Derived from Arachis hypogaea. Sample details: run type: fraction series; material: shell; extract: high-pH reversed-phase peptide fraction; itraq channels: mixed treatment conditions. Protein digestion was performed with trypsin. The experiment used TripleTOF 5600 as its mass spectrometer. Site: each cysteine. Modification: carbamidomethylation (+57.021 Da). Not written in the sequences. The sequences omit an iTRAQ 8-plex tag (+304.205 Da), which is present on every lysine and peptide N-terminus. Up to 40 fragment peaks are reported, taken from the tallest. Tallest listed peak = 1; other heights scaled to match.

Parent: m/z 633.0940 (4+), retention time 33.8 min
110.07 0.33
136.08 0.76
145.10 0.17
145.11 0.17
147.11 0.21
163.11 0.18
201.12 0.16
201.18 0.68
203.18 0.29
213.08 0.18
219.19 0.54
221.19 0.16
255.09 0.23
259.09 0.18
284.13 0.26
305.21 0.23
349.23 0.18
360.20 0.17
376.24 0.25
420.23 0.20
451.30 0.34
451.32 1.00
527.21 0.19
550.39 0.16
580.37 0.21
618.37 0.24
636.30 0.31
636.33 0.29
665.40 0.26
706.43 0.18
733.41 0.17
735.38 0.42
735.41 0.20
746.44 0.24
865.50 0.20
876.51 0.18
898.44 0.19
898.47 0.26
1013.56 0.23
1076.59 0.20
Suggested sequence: SDEVYITVELPDAQDVK
Probability correct: 90%
Molecular formula: C98[13C]14H181N25[15N]2O38; Theoretical neutral mass: 2528.3471 Da; Precursor mass error: -0.1 ppm; Share of listed intensity explained: 33%; Stretches of unproven order: S1-V4, I6-L10, P11-Q14
Peak assignments:
110.07 0.33 = ?
136.08 0.76 = imm Y
145.10 0.17 = ?
145.11 0.17 = ?
147.11 0.21 = ?
163.11 0.18 = ?
201.12 0.16 = ?
201.18 0.68 = ?
203.18 0.29 = ?
213.08 0.18 = ?
219.19 0.54 = ?
221.19 0.16 = ?
255.09 0.23 = ?
259.09 0.18 = ?
284.13 0.26 = internal-PDA
305.21 0.23 = cleaved tag
349.23 0.18 = ?
360.20 0.17 = ?
376.24 0.25 = ?
420.23 0.20 = ?
451.30 0.34 = ?
451.32 1.00 = y1
527.21 0.19 = internal-PDAQD
550.39 0.16 = y2
580.37 0.21 = ?
618.37 0.24 = ?
636.30 0.31 = ?
636.33 0.29 = ?
665.40 0.26 = y3
706.43 0.18 = ?
733.41 0.17 = ?
735.38 0.42 = b4
735.41 0.20 = ?
746.44 0.24 = ?
865.50 0.20 = ?
876.51 0.18 = ?
898.44 0.19 = b5
898.47 0.26 = ?
1013.56 0.23 = ?
1076.59 0.20 = y7